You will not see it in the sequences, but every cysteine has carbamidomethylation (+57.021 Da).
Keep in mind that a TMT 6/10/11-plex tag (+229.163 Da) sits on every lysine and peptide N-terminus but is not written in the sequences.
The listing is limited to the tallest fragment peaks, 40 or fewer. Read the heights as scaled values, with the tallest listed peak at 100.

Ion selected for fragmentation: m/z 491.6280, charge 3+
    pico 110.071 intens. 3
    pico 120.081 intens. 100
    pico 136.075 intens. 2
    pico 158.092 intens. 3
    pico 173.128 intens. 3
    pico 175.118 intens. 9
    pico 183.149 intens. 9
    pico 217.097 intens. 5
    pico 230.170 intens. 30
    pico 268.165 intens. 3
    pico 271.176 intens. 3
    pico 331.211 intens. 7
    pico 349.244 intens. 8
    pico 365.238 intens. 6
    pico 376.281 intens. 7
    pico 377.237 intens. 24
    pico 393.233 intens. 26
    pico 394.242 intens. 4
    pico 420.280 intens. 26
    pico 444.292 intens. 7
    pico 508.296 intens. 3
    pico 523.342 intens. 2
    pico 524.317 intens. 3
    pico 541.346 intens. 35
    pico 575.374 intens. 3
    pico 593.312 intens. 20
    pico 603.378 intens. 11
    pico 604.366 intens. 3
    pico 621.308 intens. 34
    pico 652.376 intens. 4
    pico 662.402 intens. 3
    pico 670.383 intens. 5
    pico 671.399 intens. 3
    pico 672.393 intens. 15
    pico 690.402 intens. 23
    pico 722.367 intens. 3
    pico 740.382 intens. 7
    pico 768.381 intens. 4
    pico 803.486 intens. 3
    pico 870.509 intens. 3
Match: YPLSIEPIGVR - 0.99
Chemical formula: C66[13C]4H114N15[15N]O18; Matched intensity: 42%; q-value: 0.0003; Source protein: Ceruloplasmin (CP, P00450); Residues: 471-481; Observed mass: 1471.862 Da; Cleavage: one end was not made by the enzyme
Assignments:
541.346 → y5+
230.170 → tag ion
393.233 → b1+
690.402 → b4+
672.393 → b4-H2O+
603.378 → b3+
175.118 → y1+
444.292 → y4+
331.211 → y3+
365.238 → a1+
670.383 → y6+
652.376 → y6-H2O+
271.176 → y5++
268.165 → internal-PIG
158.092 → y1-NH3+
524.317 → y5-NH3+
575.374 → a3+
870.509 → y8+
803.486 → b5+
136.075 → imm(Y)

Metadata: The sample is from Homo sapiens. Digestion enzyme: trypsin. Mass spectrometer: Orbitrap Exploris 480. Fragmentation method: HCD.